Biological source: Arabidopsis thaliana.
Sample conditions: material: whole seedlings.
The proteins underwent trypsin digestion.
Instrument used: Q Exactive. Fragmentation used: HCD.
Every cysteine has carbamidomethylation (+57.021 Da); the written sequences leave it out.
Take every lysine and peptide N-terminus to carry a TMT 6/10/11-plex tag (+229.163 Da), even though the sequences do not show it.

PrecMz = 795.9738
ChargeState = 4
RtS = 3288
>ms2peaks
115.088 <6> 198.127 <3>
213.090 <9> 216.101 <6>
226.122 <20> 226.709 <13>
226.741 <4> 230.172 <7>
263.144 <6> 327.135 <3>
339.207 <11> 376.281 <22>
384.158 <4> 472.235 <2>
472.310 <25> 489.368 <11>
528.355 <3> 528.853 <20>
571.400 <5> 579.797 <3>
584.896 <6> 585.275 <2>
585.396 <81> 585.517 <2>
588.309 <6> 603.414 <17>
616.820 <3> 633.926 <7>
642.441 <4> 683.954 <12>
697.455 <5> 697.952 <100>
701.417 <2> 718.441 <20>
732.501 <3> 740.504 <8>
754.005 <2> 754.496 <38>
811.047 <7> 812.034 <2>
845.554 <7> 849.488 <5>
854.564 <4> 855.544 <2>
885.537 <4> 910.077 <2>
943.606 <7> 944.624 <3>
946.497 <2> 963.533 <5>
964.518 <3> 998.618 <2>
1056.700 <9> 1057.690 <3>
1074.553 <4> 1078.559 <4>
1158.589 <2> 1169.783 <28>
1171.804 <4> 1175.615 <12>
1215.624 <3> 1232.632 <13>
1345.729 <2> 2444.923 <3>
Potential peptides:
#1 KLQDILPQIISQLGPDNMDNLK (99%)
Mods: only the fixed ones
Formula: C133[13C]12H245N32[15N]3O41S
Measured neutral mass: 3179.866 Da
Residues whose order the peaks leave open: K1-D4
Fragment ions: 198.127 (internal-PQ-CO), 213.090 (internal-PD), 216.101 (internal-SQ), 226.122 (internal-PQ), 230.172 (cleaved tag), 327.135 (internal-PDN), 339.207 (internal-LPQ), 376.281 (y(1)), 384.158 (internal-GPDN), 472.310 (b(4)++), 489.368 (y(2)), 528.853 (b(5)++), 579.797 (y(8)-NH3++), 585.396 (b(6)++), 588.309 (y(8)++), 603.414 (y(3)), 616.820 (y(9)++), 633.926 (b(7)++), 697.952 (b(8)++), 701.417 (y(4)-NH3), 718.441 (y(4)), 754.496 (b(9)++), 811.047 (b(10)++), 845.554 (b(11)-H2O++), 849.488 (y(5)), 854.564 (b(11)++), 910.077 (b(12)-NH3++), 943.606 (b(4)), 944.624 (b(4) isotope), 946.497 (y(6)-NH3), 963.533 (y(6)), 1056.700 (b(5)), 1057.690 (b(5) isotope), 1078.559 (y(7)), 1158.589 (y(8)-NH3), 1169.783 (b(6)), 1175.615 (y(8)), 1232.632 (y(9)), 1345.729 (y(10))